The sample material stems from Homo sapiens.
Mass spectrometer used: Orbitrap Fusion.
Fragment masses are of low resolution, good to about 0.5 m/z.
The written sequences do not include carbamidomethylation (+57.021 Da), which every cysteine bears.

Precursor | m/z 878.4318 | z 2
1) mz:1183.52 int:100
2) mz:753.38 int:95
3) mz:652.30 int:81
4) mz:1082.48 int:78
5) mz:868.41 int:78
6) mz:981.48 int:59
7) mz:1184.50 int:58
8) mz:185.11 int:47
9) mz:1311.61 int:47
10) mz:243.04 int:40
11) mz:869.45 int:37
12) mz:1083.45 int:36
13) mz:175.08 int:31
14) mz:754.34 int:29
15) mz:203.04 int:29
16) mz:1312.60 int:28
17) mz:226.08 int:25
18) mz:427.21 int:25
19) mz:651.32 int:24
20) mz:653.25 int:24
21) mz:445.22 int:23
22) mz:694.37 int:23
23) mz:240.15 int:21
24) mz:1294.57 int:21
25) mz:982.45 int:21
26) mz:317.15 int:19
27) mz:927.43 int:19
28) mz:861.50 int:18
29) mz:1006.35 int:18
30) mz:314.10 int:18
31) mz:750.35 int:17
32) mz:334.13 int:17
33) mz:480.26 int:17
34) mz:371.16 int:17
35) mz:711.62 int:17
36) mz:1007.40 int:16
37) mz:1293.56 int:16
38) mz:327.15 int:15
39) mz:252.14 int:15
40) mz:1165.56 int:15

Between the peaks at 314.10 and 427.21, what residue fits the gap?
The residue matching the gap of 113.11 is leucine or isoleucine (L/I), residue mass 113.08.

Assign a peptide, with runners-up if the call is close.
AMNQQTTLDTPQLER[+10.0083], 99%

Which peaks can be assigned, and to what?
185.11 y_1, 314.10 y_2, 427.21 y_3, 652.30 y_5, 753.38 y_6, 868.41 y_7, 981.48 y_8, 1082.48 y_9, 1183.52 y_10, 1311.61 y_11, 203.04 b_2, 317.15 b_3, 445.22 b_4, 1165.56 y_10-H2O, 1293.56 y_11-H2O, 1294.57 y_11-NH3, 175.08 a_2, 653.25 y_5 isotope, 754.34 y_6 isotope, 982.45 y_8 isotope, 1083.45 y_9 isotope, 1184.50 y_10 isotope, 1312.60 y_11 isotope

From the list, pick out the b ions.
b2, b3 and b4.

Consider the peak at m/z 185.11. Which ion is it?
The peak at m/z 185.11 is assigned to y_1, which represents the last residue (R), charge 1+.

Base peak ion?
The peak at m/z 1183.52 is the ion y_10, which here means the last 10 residues (TTLDTPQLER), charge 1+.

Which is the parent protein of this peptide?
E3 ubiquitin-protein ligase UBR5 (UBR5, O95071), residues 1960 to 1974.